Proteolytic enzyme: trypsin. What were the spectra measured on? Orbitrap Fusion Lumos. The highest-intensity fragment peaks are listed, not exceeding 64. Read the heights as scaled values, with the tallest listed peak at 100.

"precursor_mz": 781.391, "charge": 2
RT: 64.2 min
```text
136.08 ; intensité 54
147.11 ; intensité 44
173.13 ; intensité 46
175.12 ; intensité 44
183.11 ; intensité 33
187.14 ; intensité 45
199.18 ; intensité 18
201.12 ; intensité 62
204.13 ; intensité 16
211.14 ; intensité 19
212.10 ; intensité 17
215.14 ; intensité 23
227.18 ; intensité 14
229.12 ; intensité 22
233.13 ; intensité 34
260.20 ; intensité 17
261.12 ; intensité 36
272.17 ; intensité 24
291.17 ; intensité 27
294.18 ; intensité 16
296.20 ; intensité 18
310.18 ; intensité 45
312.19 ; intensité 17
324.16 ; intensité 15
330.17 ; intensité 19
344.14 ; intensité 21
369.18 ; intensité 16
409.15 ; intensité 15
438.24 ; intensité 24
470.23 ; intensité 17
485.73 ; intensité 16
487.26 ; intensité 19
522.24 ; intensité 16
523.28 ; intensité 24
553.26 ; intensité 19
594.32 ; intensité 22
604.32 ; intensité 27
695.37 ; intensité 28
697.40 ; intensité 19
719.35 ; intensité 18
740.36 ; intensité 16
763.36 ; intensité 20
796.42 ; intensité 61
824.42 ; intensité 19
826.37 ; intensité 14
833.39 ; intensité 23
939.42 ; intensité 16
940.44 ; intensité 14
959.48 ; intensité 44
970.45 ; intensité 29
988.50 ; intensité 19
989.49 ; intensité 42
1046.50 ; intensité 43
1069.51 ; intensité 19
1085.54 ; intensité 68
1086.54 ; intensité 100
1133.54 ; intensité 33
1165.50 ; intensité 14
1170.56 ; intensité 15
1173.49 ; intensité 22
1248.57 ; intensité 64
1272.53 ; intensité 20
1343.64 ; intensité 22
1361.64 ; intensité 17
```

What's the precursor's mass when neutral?
From (m/z − 1.00728) × 2 we get 1560.767 Da.

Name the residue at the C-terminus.
It is lysine (K).

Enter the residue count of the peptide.
14 residues.

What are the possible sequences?
VTLDSSYTTANVYK
Chance of being right: 0.99

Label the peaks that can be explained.
1248.57 y11 | 201.12 b2 | 796.42 y7 | 136.08 immonium Y | 173.13 a2 | 310.18 y2 | 959.48 y8 | 147.11 y1 | 1046.50 y9 | 1133.54 y10 | 183.11 b2-H2O | 695.37 y6 | 523.28 y4 | 1343.64 y12-H2O | 594.32 y5 | 296.20 b3-H2O | 1361.64 y12